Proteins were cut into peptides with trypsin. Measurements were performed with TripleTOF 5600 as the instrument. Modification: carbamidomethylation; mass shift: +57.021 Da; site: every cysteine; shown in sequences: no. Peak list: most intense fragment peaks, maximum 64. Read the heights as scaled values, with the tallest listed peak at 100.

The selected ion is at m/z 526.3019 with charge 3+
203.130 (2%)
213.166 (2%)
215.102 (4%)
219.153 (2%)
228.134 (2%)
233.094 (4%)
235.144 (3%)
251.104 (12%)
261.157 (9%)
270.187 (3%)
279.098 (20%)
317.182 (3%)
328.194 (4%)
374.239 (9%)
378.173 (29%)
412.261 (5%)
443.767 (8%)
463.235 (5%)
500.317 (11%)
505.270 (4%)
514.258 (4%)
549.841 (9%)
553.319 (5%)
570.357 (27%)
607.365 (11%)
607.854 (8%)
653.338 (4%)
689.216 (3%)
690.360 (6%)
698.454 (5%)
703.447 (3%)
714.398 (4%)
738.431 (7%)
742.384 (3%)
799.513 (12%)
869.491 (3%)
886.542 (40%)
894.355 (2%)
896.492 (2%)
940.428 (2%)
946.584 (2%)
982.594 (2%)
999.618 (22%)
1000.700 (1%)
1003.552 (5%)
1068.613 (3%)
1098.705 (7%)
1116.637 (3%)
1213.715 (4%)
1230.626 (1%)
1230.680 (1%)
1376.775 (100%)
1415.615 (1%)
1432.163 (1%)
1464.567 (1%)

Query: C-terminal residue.
K, lysine.

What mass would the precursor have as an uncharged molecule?
With 1.00728 as the proton mass, (m/z − 1.00728) × 3 = 1575.884 Da.

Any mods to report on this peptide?
No.

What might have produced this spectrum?
TVYDVLSTKPVLNK, probability 99%

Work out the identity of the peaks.
- 215.102: int(DV)
- 228.134: int(LN)
- 251.104: int(YD-CO)
- 261.157: y2
- 279.098: int(YD)
- 317.182: int(STK)
- 374.239: y3
- 443.767: y8++
- 500.317: y9++
- 549.841: y10++
- 570.357: y5
- 607.365: y11++
- 698.454: y6
- 738.431: y13++
- 799.513: y7
- 886.542: y8
- 982.594: y9-NH3
- 999.618: y9
- 1098.705: y10
- 1213.715: y11
- 1376.775: y12